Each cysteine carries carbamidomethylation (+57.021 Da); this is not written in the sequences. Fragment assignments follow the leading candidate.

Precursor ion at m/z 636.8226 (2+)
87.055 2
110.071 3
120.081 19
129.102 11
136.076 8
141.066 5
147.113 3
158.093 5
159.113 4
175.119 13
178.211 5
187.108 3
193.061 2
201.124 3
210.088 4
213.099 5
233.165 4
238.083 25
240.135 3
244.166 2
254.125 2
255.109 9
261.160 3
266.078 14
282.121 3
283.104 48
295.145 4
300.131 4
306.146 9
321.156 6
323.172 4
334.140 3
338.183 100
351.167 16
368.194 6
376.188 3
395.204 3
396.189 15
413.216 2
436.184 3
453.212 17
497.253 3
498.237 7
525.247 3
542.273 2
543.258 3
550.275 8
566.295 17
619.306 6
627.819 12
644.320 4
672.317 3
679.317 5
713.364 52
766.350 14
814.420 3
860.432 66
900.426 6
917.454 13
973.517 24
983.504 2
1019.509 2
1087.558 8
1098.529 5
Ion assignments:
338.183,y2
860.432,y6
973.517,y7
120.081,imm F
175.119,y1
917.454,b7-H2O
627.819,precursor-H2O 2+
136.076,imm Y
321.156,y2-NH3
158.093,y1-NH3
1098.529,b8
300.131,b2
295.145,internal-FF
282.121,b2-H2O
395.204,b3-H2O
376.188,internal-EVF
413.216,b3
Assignment: PW(ox)IEVFFYR
How sure: tentative, 45%
Alternative assignments: PW(ox)EIVFFYR - speculative, 30%
The peaks leave doubt about the order of one residue pair.

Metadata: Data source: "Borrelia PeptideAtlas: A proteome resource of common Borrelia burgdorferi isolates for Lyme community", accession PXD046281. The origin of the sample is Borreliella burgdorferi. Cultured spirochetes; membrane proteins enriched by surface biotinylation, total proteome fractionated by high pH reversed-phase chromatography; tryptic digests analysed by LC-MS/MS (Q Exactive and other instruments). Experimental condition: run type: fraction series; strain: B31-5A4; extract: total proteome, high pH reversed-phase fractionation; fraction: fraction 6.